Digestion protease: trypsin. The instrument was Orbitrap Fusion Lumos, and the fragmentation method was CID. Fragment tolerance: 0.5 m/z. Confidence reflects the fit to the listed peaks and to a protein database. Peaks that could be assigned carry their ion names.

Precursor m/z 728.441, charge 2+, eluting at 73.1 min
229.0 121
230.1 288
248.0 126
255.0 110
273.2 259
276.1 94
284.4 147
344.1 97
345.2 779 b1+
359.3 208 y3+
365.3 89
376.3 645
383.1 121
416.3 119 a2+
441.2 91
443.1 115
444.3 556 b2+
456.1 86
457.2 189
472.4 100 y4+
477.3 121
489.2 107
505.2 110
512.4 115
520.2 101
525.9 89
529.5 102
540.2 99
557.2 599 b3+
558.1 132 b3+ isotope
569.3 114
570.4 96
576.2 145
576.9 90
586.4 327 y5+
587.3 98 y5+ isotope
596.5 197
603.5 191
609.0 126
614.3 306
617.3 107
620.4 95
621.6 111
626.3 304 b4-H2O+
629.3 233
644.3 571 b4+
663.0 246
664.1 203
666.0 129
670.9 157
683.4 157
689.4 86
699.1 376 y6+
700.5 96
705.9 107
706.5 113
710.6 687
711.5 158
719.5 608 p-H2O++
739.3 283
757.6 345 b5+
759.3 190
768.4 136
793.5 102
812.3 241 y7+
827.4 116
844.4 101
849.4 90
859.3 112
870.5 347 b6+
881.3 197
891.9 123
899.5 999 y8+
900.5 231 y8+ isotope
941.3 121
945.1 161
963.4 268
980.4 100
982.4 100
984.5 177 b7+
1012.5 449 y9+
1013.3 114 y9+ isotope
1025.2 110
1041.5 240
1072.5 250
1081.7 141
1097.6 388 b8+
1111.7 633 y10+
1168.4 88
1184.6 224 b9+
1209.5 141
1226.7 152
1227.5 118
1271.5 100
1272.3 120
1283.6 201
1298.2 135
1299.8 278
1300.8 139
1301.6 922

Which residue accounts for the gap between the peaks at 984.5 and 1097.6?
The observed gap, 113.1, agrees with the residue mass of leucine or isoleucine (L/I), 113.1.

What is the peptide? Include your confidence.
[+229.1629]-DVLSLLNLSPR (prob. 0.99)

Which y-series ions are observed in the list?
y3, y4, y5, y6, y7, y8, y9 and y10.